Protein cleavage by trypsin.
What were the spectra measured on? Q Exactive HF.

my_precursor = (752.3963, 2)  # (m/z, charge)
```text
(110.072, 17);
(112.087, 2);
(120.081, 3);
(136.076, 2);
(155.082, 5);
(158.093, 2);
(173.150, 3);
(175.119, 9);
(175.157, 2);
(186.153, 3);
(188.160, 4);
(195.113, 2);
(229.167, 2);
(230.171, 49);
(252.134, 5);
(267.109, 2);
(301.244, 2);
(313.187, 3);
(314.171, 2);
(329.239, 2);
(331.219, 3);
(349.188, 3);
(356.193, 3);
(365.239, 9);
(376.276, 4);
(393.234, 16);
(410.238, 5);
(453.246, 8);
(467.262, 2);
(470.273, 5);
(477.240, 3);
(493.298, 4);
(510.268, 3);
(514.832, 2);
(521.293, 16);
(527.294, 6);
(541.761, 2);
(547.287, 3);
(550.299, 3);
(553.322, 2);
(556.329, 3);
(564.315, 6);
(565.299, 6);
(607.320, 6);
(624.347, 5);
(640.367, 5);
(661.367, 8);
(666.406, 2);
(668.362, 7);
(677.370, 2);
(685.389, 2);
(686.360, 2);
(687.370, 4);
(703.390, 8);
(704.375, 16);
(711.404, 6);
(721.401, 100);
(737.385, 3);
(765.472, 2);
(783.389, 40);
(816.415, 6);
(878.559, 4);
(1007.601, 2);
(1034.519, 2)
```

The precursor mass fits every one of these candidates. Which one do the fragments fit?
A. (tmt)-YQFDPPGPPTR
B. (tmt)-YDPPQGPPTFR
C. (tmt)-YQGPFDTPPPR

(tmt)-YQFDPPGPPTR, option A.

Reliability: 99%
Assignments: 112.09 [immonium R-17]; 120.08 [immonium F]; 136.08 [immonium Y]; 155.08 [internal-PG]; 158.09 [y1-17]; 175.12 [y1]; 195.11 [internal-PP]; 230.17 [tag ion]; 252.13 [internal-PPG]; 349.19 [internal-PPGP]; 356.19 [y3-17]; 365.24 [a1]; 393.23 [b1]; 453.25 [y4-17]; 470.27 [y4]; 493.30 [a2]; 510.27 [y5-17]; 521.29 [b2]; 527.29 [y5]; 547.29 [internal-PPGPPT]; 607.32 [y6-17]; 624.35 [y6]; 640.37 [a3]; 668.36 [b3]; 703.39 [y7-18]; 704.38 [y7-17]; 721.40 [y7]; 783.39 [b4]; 1034.52 [b7]